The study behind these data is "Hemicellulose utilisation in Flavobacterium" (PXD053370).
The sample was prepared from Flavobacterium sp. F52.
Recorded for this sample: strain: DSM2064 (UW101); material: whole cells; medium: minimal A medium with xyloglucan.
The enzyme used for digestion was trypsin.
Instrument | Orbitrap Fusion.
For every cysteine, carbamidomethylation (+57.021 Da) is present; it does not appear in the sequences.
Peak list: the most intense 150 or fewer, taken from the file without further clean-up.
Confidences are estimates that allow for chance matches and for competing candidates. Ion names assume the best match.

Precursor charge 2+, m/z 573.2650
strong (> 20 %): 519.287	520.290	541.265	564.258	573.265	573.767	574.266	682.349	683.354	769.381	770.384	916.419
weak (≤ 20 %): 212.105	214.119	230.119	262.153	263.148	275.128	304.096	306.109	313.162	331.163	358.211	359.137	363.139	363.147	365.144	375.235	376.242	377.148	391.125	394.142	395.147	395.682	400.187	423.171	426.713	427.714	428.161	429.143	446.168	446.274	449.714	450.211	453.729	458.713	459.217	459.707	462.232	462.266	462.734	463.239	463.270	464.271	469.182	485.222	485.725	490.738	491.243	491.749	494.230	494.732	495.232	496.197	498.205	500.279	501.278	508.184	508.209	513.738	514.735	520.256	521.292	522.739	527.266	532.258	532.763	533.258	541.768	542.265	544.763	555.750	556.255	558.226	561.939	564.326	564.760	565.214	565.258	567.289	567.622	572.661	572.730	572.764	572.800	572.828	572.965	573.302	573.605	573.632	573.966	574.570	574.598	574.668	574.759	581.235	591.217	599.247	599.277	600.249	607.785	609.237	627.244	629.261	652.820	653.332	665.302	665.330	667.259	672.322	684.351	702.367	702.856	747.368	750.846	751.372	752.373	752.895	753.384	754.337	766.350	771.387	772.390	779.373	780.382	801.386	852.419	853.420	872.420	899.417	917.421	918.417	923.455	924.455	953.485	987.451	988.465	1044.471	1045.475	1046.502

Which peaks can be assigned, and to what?
262.15 y2
375.24 y3
462.27 y4
519.29 y5
682.35 y6
769.38 y7
916.42 y8
458.71 y8++
987.45 y9
494.23 y9++
1044.47 y10
522.74 y10++
377.15 b4
627.24 b6
358.21 y3-NH3
501.28 y5-H2O
665.33 y6-NH3
751.37 y7-H2O
852.42 y8-CH4SO
426.71 y8-CH4SO++
923.46 y9-CH4SO
462.23 y9-CH4SO++
485.22 y9-H2O++
513.74 y10-H2O++
212.11 b3-H2O
359.14 b4-H2O
446.17 b5-H2O
609.24 b6-H2O
599.25 a6
541.27 precursor-CH4SO++
564.26 precursor-H2O++
573.27 precursor++
306.11 int(AM[Oxidation]S)
376.24 y3 isotope
459.22 y8++ isotope
462.73 y9-CH4SO++ isotope
463.24 y9-CH4SO++ 2nd isotope
463.27 y4 isotope
485.73 y9-H2O++ isotope
494.73 y9++ isotope
495.23 y9++ 2nd isotope
520.29 y5 isotope
521.29 y5 2nd isotope
541.77 precursor-CH4SO++ isotope
542.27 precursor-CH4SO++ 2nd isotope
564.76 precursor-H2O++ isotope
565.26 precursor-H2O++ 2nd isotope
600.25 a6 isotope
683.35 y6 isotope
684.35 y6 2nd isotope
752.37 y7-H2O isotope
770.38 y7 isotope
771.39 y7 2nd isotope
772.39 y7 3rd isotope
853.42 y8-CH4SO isotope
917.42 y8 isotope
918.42 y8 2nd isotope
924.46 y9-CH4SO isotope
1045.48 y10 isotope

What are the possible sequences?
  TGAM[Oxidation]SYGSISR - 99%

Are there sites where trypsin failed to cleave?
None.

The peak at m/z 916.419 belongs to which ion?
The identity of the m/z 916.419 peak is y8: the last 8 residues (MSYGSISR), charge 1+.

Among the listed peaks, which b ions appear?
b4 and b6.

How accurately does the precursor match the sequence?
Calc. m/z 573.2664, error -2.5 ppm.